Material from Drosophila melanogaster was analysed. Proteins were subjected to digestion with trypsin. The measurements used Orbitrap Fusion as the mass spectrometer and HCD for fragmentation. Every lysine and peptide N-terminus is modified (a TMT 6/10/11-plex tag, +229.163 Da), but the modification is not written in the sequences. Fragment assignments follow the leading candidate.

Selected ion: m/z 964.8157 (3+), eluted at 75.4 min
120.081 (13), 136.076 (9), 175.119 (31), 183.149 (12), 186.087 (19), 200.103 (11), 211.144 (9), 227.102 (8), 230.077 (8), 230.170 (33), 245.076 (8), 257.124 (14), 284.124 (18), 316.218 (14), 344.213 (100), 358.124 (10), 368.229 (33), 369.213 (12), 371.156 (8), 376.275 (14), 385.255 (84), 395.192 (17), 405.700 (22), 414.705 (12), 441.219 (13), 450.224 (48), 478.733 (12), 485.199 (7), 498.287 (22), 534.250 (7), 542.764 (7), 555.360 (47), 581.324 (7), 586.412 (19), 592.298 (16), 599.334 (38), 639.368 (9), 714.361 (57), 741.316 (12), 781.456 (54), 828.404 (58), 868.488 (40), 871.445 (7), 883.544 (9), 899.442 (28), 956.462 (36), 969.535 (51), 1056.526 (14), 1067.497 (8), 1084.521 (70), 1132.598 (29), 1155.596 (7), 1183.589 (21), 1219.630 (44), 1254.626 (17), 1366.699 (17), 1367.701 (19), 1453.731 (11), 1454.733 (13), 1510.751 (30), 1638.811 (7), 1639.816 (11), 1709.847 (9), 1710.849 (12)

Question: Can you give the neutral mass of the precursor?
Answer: By the relation M = (m/z − 1.00728) × 3, M is 2891.425 Da.

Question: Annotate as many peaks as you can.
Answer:
imm F	120.081
imm Y	136.076
y1	175.119
int. IP-CO	183.149
int. NA	186.087
int. AQ	200.103
int. IP	211.144
int. PE	227.102
int. DN	230.077
tag ion	230.170
int. AGQ	257.124
int. PEG	284.124
a1	316.218
b1	344.213
y3-NH3	368.229
int. PGTD	371.156
y3	385.255
int. PGTDN	485.199
b3	498.287
y5	555.360
b4-H2O	581.324
b4	599.334
b5	714.361
y7	781.456
b6	828.404
y8	868.488
a7	871.445
b7	899.442
b8	956.462
y9	969.535
a9	1056.526
b9-NH3	1067.497
b9	1084.521
y10	1132.598
a10	1155.596
b10	1183.589
y11	1219.630
b11	1254.626
y12	1366.699
y12 isotope	1367.701
y13	1453.731
y13 isotope	1454.733
y14	1510.751
y15	1638.811
y15 isotope	1639.816
y16	1709.847
y16 isotope	1710.849

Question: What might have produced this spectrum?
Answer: NPGTDNAGQVAQGSFSYTSPEGIPIR
Assignment confidence: almost certain